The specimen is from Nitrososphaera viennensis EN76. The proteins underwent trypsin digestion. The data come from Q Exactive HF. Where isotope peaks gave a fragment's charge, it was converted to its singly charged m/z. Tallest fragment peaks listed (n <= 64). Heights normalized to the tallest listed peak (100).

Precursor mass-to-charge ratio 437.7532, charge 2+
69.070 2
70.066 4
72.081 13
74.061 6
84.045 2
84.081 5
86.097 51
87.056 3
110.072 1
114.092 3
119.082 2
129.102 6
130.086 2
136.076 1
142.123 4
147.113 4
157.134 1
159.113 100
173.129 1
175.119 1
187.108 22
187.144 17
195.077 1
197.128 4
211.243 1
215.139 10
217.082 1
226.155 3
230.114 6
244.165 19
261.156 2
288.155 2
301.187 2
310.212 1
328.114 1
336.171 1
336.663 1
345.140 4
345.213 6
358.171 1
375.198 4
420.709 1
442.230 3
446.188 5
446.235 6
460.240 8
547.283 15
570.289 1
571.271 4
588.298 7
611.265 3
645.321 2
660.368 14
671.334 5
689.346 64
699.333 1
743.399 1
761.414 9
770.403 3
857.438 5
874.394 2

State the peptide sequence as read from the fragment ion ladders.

Taking the precursor at m/z 437.7532 with its charge of 2+, we get a neutral mass of 873.492 Da.

y series from the C-terminal end, starting value H2O + H+ (19.018):
y1 147.113: +128.095 = K
y2 261.156: +114.043 = N
y3 375.198: +114.042 = N
y4 446.235: +71.037 = A
y5 547.283: +101.048 = T
y6 660.368: +113.085 = L/I
y7 761.414: +101.046 = T
From the end of the y ladder to the whole peptide (MH+): 113.09 = L/I

Sequence matched: ITITANNK (theoretical mass 873.492 Da). The mass differences alone cannot distinguish L from I.

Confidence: near certain
Peak labels: {"y_1": 147.113, "y_2": 261.156, "y_3": 375.198, "y_4": 446.235, "y_5": 547.283, "y_6": 660.368, "y_7": 761.414, "b_2": 215.139, "y_1-18": 129.102, "y_1-17": 130.086, "y_3-17": 358.171, "y_7-18": 743.399, "b_2-18": 197.128, "b_3-18": 310.212, "a_2": 187.144, "imm(T)": 74.061, "imm(K-17)": 84.081, "imm(L/I)": 86.097, "imm(N)": 87.056}